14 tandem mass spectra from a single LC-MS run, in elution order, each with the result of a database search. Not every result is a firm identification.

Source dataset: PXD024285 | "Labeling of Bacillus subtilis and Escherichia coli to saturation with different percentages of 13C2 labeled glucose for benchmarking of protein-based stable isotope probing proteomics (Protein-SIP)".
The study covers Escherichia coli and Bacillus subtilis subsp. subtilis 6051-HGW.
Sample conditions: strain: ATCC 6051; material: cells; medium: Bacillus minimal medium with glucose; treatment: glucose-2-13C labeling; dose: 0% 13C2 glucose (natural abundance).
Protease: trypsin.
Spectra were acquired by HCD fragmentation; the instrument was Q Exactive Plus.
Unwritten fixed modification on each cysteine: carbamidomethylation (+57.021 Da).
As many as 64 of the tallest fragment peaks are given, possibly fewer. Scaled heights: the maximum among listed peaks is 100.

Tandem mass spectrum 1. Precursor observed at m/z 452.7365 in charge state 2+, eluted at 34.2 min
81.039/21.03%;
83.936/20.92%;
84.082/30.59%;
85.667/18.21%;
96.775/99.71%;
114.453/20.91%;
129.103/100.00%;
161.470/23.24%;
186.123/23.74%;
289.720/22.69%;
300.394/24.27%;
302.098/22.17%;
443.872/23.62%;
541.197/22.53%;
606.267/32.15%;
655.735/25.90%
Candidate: KGACEAIR
Confidence: very low
Fragment assignments:
ion	m/z
K-NH3 immonium	84.082
b2	186.123

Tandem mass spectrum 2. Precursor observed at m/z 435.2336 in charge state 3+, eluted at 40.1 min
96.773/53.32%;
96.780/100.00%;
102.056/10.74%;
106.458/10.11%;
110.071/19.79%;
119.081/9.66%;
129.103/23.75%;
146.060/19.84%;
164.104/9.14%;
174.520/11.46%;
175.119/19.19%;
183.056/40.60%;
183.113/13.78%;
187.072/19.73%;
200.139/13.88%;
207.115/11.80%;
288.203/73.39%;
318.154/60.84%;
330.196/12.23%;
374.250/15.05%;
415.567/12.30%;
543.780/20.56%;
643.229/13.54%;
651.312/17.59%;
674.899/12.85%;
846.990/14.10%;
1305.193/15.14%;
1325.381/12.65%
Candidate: unassigned

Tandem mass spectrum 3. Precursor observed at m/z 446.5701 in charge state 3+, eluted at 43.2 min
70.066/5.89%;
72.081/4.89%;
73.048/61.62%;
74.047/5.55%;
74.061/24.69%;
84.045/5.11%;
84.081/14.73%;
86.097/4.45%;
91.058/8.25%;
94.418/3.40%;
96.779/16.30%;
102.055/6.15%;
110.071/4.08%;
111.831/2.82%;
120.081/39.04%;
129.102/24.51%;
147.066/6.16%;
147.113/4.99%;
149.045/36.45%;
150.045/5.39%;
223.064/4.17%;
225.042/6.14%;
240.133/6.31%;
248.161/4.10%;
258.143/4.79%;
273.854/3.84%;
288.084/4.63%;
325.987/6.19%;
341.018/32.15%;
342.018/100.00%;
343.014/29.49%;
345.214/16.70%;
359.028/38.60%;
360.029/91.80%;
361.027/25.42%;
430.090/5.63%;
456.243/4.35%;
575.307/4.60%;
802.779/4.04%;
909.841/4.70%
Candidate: EKGVTFTTEPTK
Confidence: moderate
Fragment assignments:
ion	m/z
P immonium	70.066
V immonium	72.081
y1++	74.061
E-H2O immonium	84.045
K-NH3 immonium	84.081
a1	102.055
F immonium	120.081
y1-H2O	129.102
y1	147.113
b2-H2O	240.133
y2	248.161
b2	258.143
y3	345.214
y4-H2O	456.243
y5	575.307

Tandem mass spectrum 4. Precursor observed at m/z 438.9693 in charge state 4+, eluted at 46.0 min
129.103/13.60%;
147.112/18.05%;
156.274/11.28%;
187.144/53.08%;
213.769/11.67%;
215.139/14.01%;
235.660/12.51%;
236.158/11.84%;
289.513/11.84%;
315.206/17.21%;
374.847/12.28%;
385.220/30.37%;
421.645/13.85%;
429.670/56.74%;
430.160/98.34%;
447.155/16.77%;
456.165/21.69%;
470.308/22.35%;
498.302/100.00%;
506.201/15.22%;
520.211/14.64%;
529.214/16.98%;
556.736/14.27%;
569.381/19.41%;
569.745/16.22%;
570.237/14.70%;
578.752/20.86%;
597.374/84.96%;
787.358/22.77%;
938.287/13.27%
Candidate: not identified

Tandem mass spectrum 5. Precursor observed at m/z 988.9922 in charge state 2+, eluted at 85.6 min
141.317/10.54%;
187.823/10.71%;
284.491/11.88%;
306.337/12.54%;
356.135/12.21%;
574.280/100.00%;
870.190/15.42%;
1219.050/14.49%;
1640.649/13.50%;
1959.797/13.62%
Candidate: LLDGNYPDTTSLIPQDSK
Confidence: low
Fragment assignments:
ion	m/z
y5	574.280

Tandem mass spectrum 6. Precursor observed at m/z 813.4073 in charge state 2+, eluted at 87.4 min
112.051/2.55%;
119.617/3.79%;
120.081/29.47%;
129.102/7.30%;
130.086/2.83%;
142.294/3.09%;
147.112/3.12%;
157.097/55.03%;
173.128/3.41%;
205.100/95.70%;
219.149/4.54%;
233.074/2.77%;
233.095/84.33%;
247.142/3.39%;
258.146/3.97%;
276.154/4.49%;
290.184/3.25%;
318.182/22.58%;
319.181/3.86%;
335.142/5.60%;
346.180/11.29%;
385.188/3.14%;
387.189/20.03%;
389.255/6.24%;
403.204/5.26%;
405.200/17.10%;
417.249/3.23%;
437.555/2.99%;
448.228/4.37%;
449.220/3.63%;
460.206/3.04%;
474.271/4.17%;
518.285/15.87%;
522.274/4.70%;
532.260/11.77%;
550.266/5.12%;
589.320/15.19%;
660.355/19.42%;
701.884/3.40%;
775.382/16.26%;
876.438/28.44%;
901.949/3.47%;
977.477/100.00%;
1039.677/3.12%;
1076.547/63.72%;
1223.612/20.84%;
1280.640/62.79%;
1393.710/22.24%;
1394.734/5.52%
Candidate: unidentified

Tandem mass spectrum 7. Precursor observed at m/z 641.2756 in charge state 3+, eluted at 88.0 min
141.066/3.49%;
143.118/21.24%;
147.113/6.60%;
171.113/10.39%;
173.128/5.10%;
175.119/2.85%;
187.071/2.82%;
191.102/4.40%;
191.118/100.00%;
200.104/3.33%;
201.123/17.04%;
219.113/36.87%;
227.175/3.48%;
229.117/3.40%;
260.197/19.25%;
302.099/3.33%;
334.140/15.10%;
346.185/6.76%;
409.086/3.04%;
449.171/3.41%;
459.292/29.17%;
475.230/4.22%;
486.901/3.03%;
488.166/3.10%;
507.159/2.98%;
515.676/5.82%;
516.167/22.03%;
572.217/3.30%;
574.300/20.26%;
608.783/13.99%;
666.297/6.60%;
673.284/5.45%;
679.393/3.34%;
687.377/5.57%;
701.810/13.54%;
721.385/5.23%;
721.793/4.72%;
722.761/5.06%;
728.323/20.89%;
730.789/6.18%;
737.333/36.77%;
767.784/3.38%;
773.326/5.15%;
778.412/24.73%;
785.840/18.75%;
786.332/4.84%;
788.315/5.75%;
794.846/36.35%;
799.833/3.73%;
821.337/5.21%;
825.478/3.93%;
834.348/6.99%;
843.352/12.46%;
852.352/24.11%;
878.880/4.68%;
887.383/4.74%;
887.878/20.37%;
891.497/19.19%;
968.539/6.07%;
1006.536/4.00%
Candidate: not identified

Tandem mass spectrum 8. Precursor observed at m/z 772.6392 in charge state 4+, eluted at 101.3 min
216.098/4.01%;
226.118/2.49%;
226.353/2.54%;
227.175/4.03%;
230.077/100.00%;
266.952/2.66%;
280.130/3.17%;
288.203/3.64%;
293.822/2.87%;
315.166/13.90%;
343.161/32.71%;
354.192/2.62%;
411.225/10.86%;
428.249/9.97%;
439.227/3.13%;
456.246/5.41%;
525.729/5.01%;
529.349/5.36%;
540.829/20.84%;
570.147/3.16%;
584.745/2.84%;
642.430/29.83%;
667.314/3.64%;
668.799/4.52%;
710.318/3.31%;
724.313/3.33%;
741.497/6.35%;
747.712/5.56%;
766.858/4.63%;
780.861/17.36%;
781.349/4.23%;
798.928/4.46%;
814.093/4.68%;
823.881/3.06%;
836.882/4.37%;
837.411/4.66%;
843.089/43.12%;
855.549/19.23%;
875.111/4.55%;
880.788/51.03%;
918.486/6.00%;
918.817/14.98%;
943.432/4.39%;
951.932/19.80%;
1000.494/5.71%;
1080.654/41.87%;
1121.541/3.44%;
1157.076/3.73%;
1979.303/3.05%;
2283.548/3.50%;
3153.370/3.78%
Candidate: no peptide assigned

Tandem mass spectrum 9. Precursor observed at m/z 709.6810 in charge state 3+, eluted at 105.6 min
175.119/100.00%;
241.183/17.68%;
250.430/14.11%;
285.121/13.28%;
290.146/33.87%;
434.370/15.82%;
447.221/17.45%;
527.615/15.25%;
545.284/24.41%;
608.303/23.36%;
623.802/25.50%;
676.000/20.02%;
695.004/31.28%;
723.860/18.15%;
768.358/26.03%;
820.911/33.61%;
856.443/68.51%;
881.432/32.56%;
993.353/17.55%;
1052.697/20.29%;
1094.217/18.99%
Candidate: unidentified

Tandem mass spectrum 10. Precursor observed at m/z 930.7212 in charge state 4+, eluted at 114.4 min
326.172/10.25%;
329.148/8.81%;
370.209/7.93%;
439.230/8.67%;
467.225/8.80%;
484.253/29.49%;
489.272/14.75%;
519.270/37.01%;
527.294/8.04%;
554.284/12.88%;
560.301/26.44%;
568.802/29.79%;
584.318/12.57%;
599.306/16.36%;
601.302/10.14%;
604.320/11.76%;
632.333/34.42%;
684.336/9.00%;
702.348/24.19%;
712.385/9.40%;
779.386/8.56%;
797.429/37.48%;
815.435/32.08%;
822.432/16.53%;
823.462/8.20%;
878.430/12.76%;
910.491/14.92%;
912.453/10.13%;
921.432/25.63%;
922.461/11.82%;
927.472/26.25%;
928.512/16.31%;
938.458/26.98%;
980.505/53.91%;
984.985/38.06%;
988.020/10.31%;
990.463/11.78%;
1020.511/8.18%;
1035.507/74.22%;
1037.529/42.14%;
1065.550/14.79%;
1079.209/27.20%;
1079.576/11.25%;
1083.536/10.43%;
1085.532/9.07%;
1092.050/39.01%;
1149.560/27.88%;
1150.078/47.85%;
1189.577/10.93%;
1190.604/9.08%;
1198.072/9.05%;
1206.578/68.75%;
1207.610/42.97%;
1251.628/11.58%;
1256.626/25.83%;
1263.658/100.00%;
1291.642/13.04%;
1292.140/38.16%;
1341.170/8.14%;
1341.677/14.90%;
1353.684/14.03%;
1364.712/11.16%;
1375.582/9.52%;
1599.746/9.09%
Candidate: none found

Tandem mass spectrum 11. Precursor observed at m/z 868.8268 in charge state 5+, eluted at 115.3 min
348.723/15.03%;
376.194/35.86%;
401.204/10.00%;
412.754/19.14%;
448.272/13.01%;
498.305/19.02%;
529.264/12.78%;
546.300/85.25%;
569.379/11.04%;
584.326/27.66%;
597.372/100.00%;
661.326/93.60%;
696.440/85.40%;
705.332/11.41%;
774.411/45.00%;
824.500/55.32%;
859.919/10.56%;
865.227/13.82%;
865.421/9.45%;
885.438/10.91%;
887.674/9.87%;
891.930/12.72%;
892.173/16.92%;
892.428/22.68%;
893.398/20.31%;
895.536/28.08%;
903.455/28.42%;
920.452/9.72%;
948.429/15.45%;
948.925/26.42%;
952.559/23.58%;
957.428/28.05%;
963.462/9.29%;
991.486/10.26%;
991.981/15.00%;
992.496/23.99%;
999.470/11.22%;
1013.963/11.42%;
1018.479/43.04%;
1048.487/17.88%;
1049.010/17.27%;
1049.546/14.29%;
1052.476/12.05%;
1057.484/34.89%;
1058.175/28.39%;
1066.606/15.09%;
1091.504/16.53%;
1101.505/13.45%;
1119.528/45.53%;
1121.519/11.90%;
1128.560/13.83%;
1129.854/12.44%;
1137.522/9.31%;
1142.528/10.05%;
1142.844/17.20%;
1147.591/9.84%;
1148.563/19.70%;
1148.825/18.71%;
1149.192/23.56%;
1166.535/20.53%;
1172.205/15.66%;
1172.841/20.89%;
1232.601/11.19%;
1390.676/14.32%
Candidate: no peptide assigned
Some peaks fit a peptide that may have been co-isolated: ATDLQSIQDEISALTDEIDGISNR, 3+, precursor 868.76. Ions: y3 376.194, b4 401.204, b5 529.264, y5 546.300, y6 661.326, y7 774.411, y8 903.455, y9 1018.479, b10 1101.505, y10 1119.528, y13 1390.676

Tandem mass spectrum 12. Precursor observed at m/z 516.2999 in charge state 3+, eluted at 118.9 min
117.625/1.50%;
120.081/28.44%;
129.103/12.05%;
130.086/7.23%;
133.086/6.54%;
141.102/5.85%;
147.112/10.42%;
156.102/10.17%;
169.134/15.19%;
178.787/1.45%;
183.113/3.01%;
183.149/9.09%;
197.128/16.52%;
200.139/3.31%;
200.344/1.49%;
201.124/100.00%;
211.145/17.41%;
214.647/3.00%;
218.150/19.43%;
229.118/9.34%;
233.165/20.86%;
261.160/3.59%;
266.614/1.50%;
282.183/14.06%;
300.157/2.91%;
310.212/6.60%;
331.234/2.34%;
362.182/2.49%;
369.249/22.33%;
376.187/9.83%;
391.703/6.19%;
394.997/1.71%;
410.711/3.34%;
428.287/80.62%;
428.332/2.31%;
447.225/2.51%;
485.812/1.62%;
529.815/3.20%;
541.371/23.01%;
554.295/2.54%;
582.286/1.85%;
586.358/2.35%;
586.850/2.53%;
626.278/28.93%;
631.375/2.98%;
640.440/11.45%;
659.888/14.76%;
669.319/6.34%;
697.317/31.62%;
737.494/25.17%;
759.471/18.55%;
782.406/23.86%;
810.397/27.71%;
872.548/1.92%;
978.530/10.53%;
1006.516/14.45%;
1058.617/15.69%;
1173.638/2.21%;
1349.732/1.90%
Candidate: unidentified

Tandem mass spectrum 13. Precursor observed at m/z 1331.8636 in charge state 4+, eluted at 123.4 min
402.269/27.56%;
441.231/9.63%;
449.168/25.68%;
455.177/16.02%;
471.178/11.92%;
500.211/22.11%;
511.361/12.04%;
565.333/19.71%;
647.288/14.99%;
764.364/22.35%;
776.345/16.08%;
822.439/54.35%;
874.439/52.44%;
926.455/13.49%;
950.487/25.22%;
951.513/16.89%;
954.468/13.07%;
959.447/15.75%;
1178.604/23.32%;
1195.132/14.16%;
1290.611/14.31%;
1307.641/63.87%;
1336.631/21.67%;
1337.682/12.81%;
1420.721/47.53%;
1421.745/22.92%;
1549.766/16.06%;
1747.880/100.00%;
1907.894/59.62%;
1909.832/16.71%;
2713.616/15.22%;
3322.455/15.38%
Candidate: none found

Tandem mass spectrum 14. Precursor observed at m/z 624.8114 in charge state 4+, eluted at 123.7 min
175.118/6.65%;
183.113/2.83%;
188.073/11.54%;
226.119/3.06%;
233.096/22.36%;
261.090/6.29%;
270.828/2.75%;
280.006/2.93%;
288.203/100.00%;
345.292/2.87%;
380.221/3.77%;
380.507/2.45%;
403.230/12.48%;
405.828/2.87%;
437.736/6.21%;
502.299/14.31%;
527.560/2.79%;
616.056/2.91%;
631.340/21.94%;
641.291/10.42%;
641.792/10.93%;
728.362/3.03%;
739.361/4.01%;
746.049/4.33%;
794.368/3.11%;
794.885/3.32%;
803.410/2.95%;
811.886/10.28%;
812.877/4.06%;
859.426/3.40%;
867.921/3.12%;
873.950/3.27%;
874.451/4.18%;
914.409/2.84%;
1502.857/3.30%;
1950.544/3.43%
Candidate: no reliable match